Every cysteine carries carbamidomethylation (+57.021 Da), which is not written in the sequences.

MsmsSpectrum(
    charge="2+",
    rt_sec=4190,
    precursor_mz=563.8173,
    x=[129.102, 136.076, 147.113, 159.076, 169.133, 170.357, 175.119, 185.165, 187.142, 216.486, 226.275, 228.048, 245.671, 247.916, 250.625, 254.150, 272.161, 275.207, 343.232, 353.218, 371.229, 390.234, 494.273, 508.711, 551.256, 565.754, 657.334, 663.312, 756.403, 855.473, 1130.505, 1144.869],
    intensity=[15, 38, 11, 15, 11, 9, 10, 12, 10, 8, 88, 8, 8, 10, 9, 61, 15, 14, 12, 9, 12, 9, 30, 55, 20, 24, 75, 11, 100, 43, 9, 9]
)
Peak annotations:
175.119	y1 +R
494.273	y4 +GYV
657.334	y5 +Y
756.403	y6 +V
855.473	y7 +V
159.076	b2 +GT
272.161	b3 +L
371.229	b4 +V
254.150	b3-H2O
353.218	b4-H2O
343.232	a4
136.076	imm(Y)
Rank 1: GTLVVYGYVR
How sure: 99%
Mods: none
Formula: C53H83N13O14
Monoisotopic mass: 1125.6182 Da
Mass error: +1.6 ppm
Intensity explained: 54%
Bonds covered: 6 of 9
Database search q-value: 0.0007
Species: Chlamydomonas reinhardtii
Stretches of unproven order: G1-T2, G7-V9

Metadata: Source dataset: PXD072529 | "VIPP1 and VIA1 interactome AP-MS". The study covers Synechocystis sp. PCC 6803 and Chlamydomonas reinhardtii. Sample details: extract: co-immunoprecipitation eluate, in-gel trypsin digest. Proteolysis: trypsin. Fragmentation was done with HCD.